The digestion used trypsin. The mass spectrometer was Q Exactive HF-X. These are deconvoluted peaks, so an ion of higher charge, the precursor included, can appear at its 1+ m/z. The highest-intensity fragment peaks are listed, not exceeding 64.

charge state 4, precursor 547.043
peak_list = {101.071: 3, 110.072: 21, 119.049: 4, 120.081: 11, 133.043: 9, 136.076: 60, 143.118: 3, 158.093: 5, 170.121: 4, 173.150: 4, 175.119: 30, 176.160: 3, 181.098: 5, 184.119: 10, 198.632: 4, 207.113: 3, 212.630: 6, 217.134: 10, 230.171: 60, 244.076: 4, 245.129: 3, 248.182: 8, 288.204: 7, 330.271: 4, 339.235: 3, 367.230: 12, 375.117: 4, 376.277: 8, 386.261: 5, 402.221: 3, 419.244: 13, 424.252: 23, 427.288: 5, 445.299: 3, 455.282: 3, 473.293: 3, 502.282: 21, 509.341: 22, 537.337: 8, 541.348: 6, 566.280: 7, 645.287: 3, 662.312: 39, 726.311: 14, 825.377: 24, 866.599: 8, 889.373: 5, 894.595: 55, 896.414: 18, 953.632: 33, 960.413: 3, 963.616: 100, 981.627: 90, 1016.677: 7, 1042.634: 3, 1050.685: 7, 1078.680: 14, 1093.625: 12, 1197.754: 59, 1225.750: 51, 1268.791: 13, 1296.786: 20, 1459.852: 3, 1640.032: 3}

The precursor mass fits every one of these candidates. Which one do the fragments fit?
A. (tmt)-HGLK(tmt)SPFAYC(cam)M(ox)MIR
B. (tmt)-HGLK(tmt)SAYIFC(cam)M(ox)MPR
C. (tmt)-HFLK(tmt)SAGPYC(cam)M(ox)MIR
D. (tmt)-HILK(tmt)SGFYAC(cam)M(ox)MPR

(tmt)-HGLK(tmt)SPFAYC(cam)M(ox)MIR, labeled A. b and y ion matches: 18 for A, 8 for B, 10 for C and 3 for D.

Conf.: 98%
What each peak is: 175.119 y1, 288.204 y2, 419.244 y3, 566.280 y4, 726.311 y5, 889.373 y6, 960.413 y7, 367.230 b1, 184.119 b1^2, 424.252 b2, 212.630 b2^2, 537.337 b3, 894.595 b4, 981.627 b5, 1078.680 b6, 1225.750 b7, 1296.786 b8, 1459.852 b9, 158.093 y1-17, 402.221 y3-17, 502.282 y4-64, 662.312 y5-64, 825.377 y6-64, 896.414 y7-64, 963.616 b5-18, 339.235 a1, 509.341 a3, 866.599 a4, 953.632 a5, 1050.685 a6, 1197.754 a7, 1268.791 a8, 217.134 PF-28 internal, 245.129 PF internal, 427.288 K(tmt)S-18 internal, 445.299 K(tmt)S internal, 110.072 imm H, 120.081 imm F, 133.043 imm C(cam), 136.076 imm Y, 230.171 whole tag